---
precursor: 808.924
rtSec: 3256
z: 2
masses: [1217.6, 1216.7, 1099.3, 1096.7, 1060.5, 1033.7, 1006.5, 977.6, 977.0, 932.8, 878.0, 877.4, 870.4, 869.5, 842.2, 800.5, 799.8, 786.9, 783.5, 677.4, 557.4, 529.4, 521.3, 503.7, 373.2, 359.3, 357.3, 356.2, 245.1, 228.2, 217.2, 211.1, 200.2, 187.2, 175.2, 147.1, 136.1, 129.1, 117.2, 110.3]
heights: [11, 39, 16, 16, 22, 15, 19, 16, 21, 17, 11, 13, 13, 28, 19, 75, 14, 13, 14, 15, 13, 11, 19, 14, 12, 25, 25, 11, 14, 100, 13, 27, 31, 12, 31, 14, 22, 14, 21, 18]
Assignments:
- a1, 129.1
- y1, 175.2
- y2-NH3, 245.1
- b3, 357.3
- y3-NH3, 373.2
- y4, 521.3
- a5, 529.4
- b5, 557.4
- b7, 783.5
- y9, 1060.5
- b10, 1096.7
Ranking:
* RISTVPEAIEMQSR, probability 0.90
Calculated mass: 1615.8352 Da
Share of listed intensity explained: 23%
Cleavages seen: 5 of 13
Residues whose order the peaks leave open: R1-S3, T4-V5, P6-E7, A8-E10, M11-S13

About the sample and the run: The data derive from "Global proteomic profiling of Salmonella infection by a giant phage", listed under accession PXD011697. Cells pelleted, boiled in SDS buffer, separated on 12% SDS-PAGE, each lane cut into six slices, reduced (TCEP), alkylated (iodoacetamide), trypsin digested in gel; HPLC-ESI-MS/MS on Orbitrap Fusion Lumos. Sample details: organism: Salmonella enterica serovar Typhimurium; material: cells; medium: M9CA medium with glucose. The peptides come from proteins digested with trypsin. The experiment used Orbitrap Fusion Lumos as its mass spectrometer. MS2 resolution: low (0.5 m/z tolerance).